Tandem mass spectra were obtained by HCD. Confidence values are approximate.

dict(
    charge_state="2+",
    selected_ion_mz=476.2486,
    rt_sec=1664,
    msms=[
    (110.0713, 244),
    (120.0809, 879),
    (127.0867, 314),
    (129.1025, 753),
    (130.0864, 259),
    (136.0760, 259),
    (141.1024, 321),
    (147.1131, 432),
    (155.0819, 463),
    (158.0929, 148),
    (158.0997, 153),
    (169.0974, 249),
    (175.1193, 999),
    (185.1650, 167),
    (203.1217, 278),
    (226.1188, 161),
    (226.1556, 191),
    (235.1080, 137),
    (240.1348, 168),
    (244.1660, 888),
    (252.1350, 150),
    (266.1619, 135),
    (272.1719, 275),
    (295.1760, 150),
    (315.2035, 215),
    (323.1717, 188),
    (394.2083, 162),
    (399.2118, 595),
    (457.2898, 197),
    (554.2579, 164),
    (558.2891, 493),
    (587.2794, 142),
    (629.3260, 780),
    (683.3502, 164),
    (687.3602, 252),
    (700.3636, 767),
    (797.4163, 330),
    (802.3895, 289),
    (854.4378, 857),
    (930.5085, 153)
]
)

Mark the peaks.
147.1131	y1+ +K
244.1660	y2+ +P
315.2035	y3+ +A
558.2891	y6+ +GGE
629.3260	y7+ +A
700.3636	y8+ +A
797.4163	y9+ +P
399.2118	y9++
854.4378	y10+ +G
155.0819	b2+ +PG
252.1350	b3+ +P
323.1717	b4+ +A
394.2083	b5+ +A
129.1025	y1-H2O+
130.0864	y1-NH3+
226.1556	y2-H2O+
127.0867	a2+
295.1760	a4+
141.1024	internal PA-CO
169.0974	internal PA
226.1188	internal GPA
240.1348	internal PAA

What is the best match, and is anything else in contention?
PGPAAGGEAPK (confidence 0.99)